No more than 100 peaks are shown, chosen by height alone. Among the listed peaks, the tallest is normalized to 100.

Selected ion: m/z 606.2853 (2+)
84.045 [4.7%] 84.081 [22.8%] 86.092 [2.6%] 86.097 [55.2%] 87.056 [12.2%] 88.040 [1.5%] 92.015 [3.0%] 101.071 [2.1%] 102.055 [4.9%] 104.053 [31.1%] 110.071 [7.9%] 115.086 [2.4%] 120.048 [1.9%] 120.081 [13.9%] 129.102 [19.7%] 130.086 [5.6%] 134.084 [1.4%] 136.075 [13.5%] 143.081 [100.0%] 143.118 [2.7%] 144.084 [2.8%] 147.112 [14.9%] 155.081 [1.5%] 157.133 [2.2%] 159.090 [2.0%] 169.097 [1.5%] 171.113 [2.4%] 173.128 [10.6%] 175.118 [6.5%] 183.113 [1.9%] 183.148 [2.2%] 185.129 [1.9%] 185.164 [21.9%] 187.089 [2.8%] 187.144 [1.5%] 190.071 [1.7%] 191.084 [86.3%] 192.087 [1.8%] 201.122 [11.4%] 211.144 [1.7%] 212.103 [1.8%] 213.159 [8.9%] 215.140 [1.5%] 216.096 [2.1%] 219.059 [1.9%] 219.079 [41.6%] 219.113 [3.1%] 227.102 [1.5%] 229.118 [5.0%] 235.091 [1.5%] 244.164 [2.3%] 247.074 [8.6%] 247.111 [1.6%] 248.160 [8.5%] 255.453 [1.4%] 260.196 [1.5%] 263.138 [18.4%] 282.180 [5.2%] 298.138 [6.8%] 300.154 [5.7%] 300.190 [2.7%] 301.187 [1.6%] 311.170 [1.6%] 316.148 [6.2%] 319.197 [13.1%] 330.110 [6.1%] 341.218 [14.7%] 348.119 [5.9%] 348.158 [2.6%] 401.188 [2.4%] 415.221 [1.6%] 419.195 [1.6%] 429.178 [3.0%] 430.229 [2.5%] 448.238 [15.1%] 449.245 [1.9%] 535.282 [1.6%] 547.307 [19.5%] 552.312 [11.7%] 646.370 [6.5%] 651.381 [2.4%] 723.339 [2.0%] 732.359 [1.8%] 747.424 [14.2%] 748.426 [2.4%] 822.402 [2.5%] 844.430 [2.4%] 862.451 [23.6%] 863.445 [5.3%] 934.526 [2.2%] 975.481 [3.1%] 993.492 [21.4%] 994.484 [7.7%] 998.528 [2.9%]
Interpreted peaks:
m/z 84.05: E-H2O immonium
m/z 84.08: K-NH3 immonium
m/z 88.04: D immonium
m/z 102.06: E immonium
m/z 104.05: M immonium
m/z 129.10: y(1)-H2O
m/z 130.09: y(1)-NH3
m/z 147.11: y(1)
m/z 191.08: a(2)
m/z 192.09: a(2) iso1
m/z 219.08: b(2)
m/z 248.16: y(2)
m/z 282.18: internal TVV-H2O
m/z 298.14: internal DTV-H2O
m/z 300.15: internal VEA
m/z 300.19: internal TVV
m/z 301.19: y(3)-H2O
m/z 316.15: internal DTV
m/z 319.20: y(3)
m/z 330.11: internal MDT-H2O
m/z 348.12: internal MDT
m/z 415.22: internal DTVV
m/z 430.23: y(4)-H2O
m/z 448.24: y(4)
m/z 449.25: y(4) iso1
m/z 547.31: y(5)
m/z 646.37: y(6)
m/z 747.42: y(7)
m/z 748.43: y(7) iso1
m/z 862.45: y(8)
m/z 975.48: y(9)-H2O
m/z 993.49: y(9)
Possible identities:
1. SMMDTVVEATK - almost certain
Modified residues: none
Precursor mass error: -1.1 ppm
Share of listed intensity explained: 49%
Cleavages seen: 9 of 10
Protein match: Phosphoglycerate kinase (PANT1444_LOCUS7628, A0A7S0HER1)
Taxon: Phaeocystis antarctica
Measured neutral mass: 1210.556 Da
Order not fixed by the main ion series: S1-M2

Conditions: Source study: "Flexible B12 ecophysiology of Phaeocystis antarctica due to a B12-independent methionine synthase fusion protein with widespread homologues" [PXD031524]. The sample is from Phaeocystis antarctica. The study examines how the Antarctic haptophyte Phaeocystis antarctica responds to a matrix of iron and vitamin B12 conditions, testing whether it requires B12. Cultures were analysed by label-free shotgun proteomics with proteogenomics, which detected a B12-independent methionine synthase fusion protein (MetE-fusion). Tryptic digests of culture proteins; trap and C18 reverse-phase nano-LC (140 min gradient) on a Q Exactive Orbitrap, data-dependent top-10 MS2, label-free. Proteolytic enzyme: trypsin. Spectra were acquired on Q Exactive.